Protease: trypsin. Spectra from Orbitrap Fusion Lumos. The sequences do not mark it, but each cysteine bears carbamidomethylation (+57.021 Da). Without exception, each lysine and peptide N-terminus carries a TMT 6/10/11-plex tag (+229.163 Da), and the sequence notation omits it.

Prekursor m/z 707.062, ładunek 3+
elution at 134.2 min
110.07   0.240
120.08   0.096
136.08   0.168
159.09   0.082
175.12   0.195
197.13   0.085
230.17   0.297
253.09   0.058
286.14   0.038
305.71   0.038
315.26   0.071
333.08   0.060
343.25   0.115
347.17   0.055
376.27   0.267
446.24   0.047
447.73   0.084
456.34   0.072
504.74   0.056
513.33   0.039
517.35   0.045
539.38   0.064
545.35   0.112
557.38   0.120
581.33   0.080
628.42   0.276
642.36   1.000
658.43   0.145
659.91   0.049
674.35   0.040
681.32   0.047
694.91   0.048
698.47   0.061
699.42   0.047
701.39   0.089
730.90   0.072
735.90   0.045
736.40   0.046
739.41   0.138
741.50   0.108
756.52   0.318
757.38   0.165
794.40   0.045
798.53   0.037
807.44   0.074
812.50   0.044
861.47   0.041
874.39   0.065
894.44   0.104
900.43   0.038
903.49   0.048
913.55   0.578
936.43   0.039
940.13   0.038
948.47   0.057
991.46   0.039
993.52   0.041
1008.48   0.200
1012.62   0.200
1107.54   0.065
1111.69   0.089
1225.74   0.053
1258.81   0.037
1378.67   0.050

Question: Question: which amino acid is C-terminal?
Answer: It is arginine (R).

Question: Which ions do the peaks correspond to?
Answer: y1 +R = 175.12, y3 +GD = 347.17, y4 +V = 446.24, y6 +PV = 642.36, y7 +D = 757.38, y8 +H = 894.44, y8++ = 447.73, y9 +N = 1008.48, y9++ = 504.74, y10 +V = 1107.54, y13 +GDV = 1378.67, b1 +L = 343.25, b2 +I = 456.34, b3 +T = 557.38, b4 +A = 628.42, b5 +I = 741.50, b6 +G = 798.53, b7 +D = 913.55, b8 +V = 1012.62, b9 +V = 1111.69, b10 +N = 1225.74, b12++ +HD = 739.41, y9-NH3 = 991.46, y13-NH3++ = 681.32, b3-H2O = 539.38, b12-NH3++ = 730.90, a1 = 315.26, precursor-NH3+++ = 701.39, internal PV = 197.13, internal HD = 253.09, internal IGD = 286.14, imm(H) = 110.07, cleaved tag = 230.17

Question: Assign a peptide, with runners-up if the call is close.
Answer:
  LITAIGDVVNHDPVVGDR [99%]